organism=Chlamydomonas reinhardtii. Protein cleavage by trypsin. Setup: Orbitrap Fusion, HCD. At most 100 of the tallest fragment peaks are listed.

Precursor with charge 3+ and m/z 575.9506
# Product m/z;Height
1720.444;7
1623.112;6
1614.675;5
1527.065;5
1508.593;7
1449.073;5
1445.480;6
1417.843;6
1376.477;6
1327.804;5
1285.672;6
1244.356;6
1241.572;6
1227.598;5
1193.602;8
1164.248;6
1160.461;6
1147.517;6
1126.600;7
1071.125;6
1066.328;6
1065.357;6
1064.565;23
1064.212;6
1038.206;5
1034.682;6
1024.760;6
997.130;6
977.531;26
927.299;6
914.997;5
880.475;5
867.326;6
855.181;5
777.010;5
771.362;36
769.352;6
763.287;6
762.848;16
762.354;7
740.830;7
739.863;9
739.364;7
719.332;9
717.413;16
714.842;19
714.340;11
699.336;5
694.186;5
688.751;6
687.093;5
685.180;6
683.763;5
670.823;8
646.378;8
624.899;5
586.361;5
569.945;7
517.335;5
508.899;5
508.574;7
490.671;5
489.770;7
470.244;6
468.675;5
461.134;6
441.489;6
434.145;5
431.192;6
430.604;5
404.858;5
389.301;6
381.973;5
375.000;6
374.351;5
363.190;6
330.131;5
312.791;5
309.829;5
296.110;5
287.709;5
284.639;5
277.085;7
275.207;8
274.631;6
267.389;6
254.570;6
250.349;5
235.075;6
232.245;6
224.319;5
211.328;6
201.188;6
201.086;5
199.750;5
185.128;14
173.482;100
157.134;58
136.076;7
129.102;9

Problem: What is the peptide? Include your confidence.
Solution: ALNSM[Oxidation]ESPYAEELKK, secure, 99%

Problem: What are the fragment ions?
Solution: 275.207 = y2, 517.335 = y4, 646.378 = y5, 717.413 = y6, 880.475 = y7, 977.531 = y8, 1064.565 = y9, 1193.602 = y10, 670.823 = y11²⁺, 714.340 = y12²⁺, 771.362 = y13²⁺, 185.128 = b2, 129.102 = y1-H2O, 739.364 = y13-CH4SO²⁺, 762.354 = y13-H2O²⁺, 762.848 = y13-NH3²⁺, 157.134 = a2, 569.945 = parent-H2O³⁺, 330.131 = internal AEE, 136.076 = imm(Y), 714.842 = y12²⁺ iso1, 739.863 = y13-CH4SO²⁺ iso1

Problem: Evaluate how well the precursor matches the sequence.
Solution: Error +0.5 ppm vs. calculated m/z 575.9503.